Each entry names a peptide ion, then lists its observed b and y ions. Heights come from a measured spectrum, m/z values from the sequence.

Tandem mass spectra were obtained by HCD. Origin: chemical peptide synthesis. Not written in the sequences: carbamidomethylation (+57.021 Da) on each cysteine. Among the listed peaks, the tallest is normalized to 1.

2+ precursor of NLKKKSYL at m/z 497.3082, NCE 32
```
132.102 (0.68) (y1)
228.134 (0.21) (b2)
383.745 (0.20) (y6++)
431.761 (0.47) (b7++)
440.287 (0.41) (y7++)
638.387 (0.65) (y5)
766.482 (1.00) (y6)
```

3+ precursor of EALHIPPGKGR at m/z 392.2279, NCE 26
```
175.119 (0.07) (y1)
180.621 (0.01) (y3++)
201.087 (0.08) (b2)
232.140 (0.14) (y2)
257.658 (0.20) (y5++)
282.661 (0.01) (b5++)
306.185 (1.00) (y6++)
360.235 (0.10) (y3)
362.727 (0.23) (y7++)
417.257 (0.47) (y4)
431.256 (0.18) (y8++)
451.230 (0.20) (b4)
487.798 (0.11) (y9++)
514.310 (0.75) (y5)
523.317 (0.06) (y10++)
564.314 (0.18) (b5)
611.362 (0.53) (y6)
661.367 (0.02) (b6)
724.446 (0.06) (y7)
```

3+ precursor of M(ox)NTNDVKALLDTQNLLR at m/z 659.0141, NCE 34
```
175.119 (0.51) (y1)
262.086 (0.25) (b2)
288.203 (0.14) (y2)
363.133 (0.08) (b3)
401.287 (0.12) (y3)
515.330 (0.27) (y4)
642.885 (0.15) (y11++)
643.389 (0.29) (y5)
691.272 (0.07) (b6)
744.436 (0.56) (y6)
749.933 (0.07) (y13++)
806.954 (0.05) (y14++)
859.463 (1.00) (y7)
890.404 (0.09) (b8)
914.500 (0.11) (y16++)
972.547 (0.62) (y8)
1003.488 (0.08) (b9)
1085.631 (0.32) (y9)
1156.668 (0.36) (y10)
1284.763 (0.10) (y11)
```

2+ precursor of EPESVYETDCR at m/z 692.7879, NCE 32
```
175.119 (0.03) (y1)
227.103 (0.04) (b2)
335.150 (0.41) (y2)
356.145 (0.01) (b3)
422.169 (0.01) (y6++)
443.177 (0.01) (b4)
450.177 (0.05) (y3)
542.246 (0.01) (b5)
551.224 (0.19) (y4)
628.267 (0.04) (y10++)
680.267 (0.28) (y5)
705.309 (0.01) (b6)
843.330 (1.00) (y6)
942.399 (0.17) (y7)
1029.431 (0.20) (y8)
1158.473 (0.10) (y9)
1255.526 (0.01) (y10)
```

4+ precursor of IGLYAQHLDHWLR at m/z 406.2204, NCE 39
```
171.113 (0.16) (b2)
175.119 (0.53) (y1)
284.197 (0.02) (b3)
288.203 (0.22) (y2)
306.174 (0.08) (y4++)
326.175 (0.03) (y7+++)
363.688 (0.03) (y5++)
420.230 (0.04) (y6++)
474.282 (0.42) (y3)
488.759 (0.48) (y7++)
552.789 (0.02) (y8++)
588.307 (0.13) (y9++)
611.341 (1.00) (y4)
669.839 (0.10) (y10++)
726.368 (0.61) (y5)
726.381 (0.61) (y11++)
839.452 (0.66) (y6)
976.511 (0.39) (y7)
1104.570 (0.04) (y8)
```

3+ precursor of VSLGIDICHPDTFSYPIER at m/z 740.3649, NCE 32
```
175.119 (0.19) (y1)
187.108 (0.40) (b2)
257.653 (0.04) (y4++)
300.192 (0.01) (b3)
304.162 (0.03) (y2)
357.213 (0.12) (b4)
417.246 (0.02) (y3)
470.297 (0.01) (b5)
514.298 (0.35) (y4)
585.324 (0.01) (b6)
604.292 (0.01) (b11++)
612.798 (0.06) (y10++)
677.362 (0.10) (y5)
681.328 (0.21) (y11++)
728.350 (0.01) (b13++)
761.343 (0.18) (y12++)
764.394 (0.16) (y6)
817.885 (0.19) (y13++)
853.398 (0.01) (b15++)
875.399 (0.47) (y14++)
911.462 (0.08) (y7)
931.941 (0.16) (y15++)
960.451 (0.76) (y16++)
995.498 (0.01) (b9)
1012.510 (0.21) (y8)
1016.993 (0.23) (y17++)
1060.510 (0.23) (y18++)
1127.537 (0.08) (y9)
1207.578 (0.02) (b11)
1224.589 (1.00) (y10)
1361.648 (0.14) (y11)
1521.679 (0.10) (y12)
1634.763 (0.01) (y13)
```

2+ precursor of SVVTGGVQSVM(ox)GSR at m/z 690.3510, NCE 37
```
175.119 (0.10) (y1)
187.108 (1.00) (b2)
262.151 (0.02) (y2)
286.176 (0.18) (b3)
319.172 (0.13) (y3)
387.224 (0.05) (b4)
390.687 (0.02) (y7++)
440.221 (0.01) (y8++)
444.245 (0.01) (b5)
466.208 (0.11) (y4)
501.267 (0.10) (b6)
547.767 (0.01) (y11++)
565.276 (0.08) (y5)
600.335 (0.01) (b7)
652.308 (0.27) (y6)
728.394 (0.01) (b8)
780.367 (0.31) (y7)
815.426 (0.11) (b9)
879.435 (0.05) (y8)
936.457 (0.10) (y9)
993.478 (0.25) (y10)
1094.526 (0.20) (y11)
1193.594 (0.04) (y12)
```

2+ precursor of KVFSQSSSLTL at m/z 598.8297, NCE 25
```
132.102 (0.24) (y1)
228.171 (0.04) (b2)
233.150 (0.88) (y2)
346.234 (0.02) (y3)
375.239 (0.11) (b3)
426.217 (0.02) (b8++)
462.271 (0.03) (b4)
482.759 (0.05) (b9++)
533.282 (0.51) (b10++)
590.330 (0.40) (b5)
607.330 (0.03) (y6)
677.362 (0.05) (b6)
764.394 (0.09) (b7)
822.420 (0.04) (y8)
851.426 (0.32) (b8)
964.510 (1.00) (b9)
969.489 (0.01) (y9)
1065.557 (0.32) (b10)
```

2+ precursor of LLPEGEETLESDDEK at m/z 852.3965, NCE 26
```
147.113 (0.01) (y1)
227.175 (0.04) (b2)
276.155 (0.03) (y2)
391.182 (0.01) (y3)
506.209 (0.01) (y4)
593.241 (0.03) (y5)
639.335 (0.01) (b6)
690.786 (0.01) (y12++)
722.284 (0.03) (y6)
739.312 (1.00) (y13++)
768.377 (0.01) (b7)
795.854 (0.03) (y14++)
835.368 (0.02) (y7)
936.416 (0.03) (y8)
1065.458 (0.03) (y9)
1194.501 (0.01) (y10)
1251.522 (0.07) (y11)
1380.565 (0.02) (y12)
1477.618 (0.06) (y13)
```

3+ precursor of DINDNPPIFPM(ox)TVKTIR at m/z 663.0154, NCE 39
```
175.119 (1.00) (y1)
229.118 (0.58) (b2)
259.176 (0.06) (y4++)
288.203 (0.12) (y2)
343.161 (0.15) (b3)
389.251 (0.20) (y3)
432.752 (0.08) (y7++)
458.188 (0.18) (b4)
481.279 (0.93) (y8++)
517.346 (0.37) (y4)
554.813 (0.51) (y9++)
616.414 (0.25) (y5)
659.881 (0.37) (y11++)
708.408 (0.56) (y12++)
717.462 (0.37) (y6)
864.497 (0.14) (y7)
961.550 (0.87) (y8)
1108.618 (0.33) (y9)
1221.702 (0.11) (y10)
1318.755 (0.15) (y11)
```

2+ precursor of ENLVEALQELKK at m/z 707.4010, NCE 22
```
147.113 (0.21) (y1)
244.093 (0.36) (b2)
275.208 (0.16) (y2)
357.177 (0.59) (b3)
388.292 (0.08) (y3)
456.245 (0.34) (b4)
479.782 (0.02) (y8++)
517.334 (0.13) (y4)
529.316 (0.05) (y9++)
585.288 (0.13) (b5)
585.858 (0.35) (y10++)
642.880 (0.17) (y11++)
645.393 (0.19) (y5)
656.325 (0.10) (b6)
758.477 (0.23) (y6)
769.409 (0.09) (b7)
829.514 (0.40) (y7)
897.468 (0.04) (b8)
958.557 (1.00) (y8)
1026.510 (0.10) (b9)
1057.625 (0.54) (y9)
1139.594 (0.14) (b10)
1170.709 (0.12) (y10)
1267.689 (0.06) (b11)
```

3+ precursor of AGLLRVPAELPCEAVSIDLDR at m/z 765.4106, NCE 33
```
129.066 (0.03) (b2)
175.119 (0.29) (y1)
242.150 (0.14) (b3)
403.230 (0.14) (y3)
454.272 (0.08) (b9++)
510.814 (0.08) (b10++)
511.335 (0.12) (b5)
518.257 (0.14) (y4)
559.340 (0.06) (b11++)
589.280 (0.05) (y10++)
610.404 (0.13) (b6)
631.341 (0.17) (y5)
637.806 (0.48) (y11++)
718.373 (0.72) (y6)
778.493 (0.08) (b8)
817.441 (0.44) (y7)
888.479 (0.31) (y8)
907.536 (1.00) (b9)
1017.521 (0.31) (y9)
1020.620 (0.93) (b10)
1177.552 (0.15) (y10)
1274.604 (0.38) (y11)
```

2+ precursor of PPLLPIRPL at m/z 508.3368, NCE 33
```
132.102 (0.01) (y1)
195.113 (0.04) (b2)
229.155 (0.04) (y2)
298.200 (0.05) (y5++)
308.197 (0.12) (b3)
354.742 (0.03) (y6++)
385.256 (0.02) (y3)
394.263 (0.03) (b7++)
421.281 (0.14) (b4)
442.789 (0.01) (b8++)
459.810 (0.19) (y8++)
498.340 (0.02) (y4)
518.334 (0.01) (b5)
595.393 (1.00) (y5)
631.418 (0.01) (b6)
708.477 (0.42) (y6)
787.519 (0.01) (b7)
821.561 (0.29) (y7)
918.614 (0.51) (y8)
```